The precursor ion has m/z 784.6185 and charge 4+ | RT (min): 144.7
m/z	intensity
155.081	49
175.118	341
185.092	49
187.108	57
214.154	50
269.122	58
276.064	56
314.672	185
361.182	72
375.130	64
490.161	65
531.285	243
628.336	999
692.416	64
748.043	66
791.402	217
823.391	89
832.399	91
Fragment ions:
175.118,y1 +R
361.182,y3 +AD
531.285,y5 +GI
628.336,y6 +P
314.672,y6^2
791.402,y7 +Y
276.064,b2 +C[Carbamidomethyl]D
375.130,b3 +V
490.161,b4 +D
832.399,b14^2
823.391,b14-H2O^2
155.081,internal PG
Candidates, best first: {"C[Carbamidomethyl]DVDIRKDLYANTVM[Oxidation]SGGTTMYPGIADR": "possible", "C[Carbamidomethyl]DVDIRKDLYANTVMSGGTTM[Oxidation]YPGIADR": "unlikely"}

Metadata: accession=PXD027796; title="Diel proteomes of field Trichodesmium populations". Sample details: organism: Trichodesmium; material: colonies of mixed morphology; setting: open ocean surface, subtropical Atlantic; extract: SDS protein extract, tryptic digest. For digestion, trypsin was used. What were the spectra measured on? Q Exactive HF.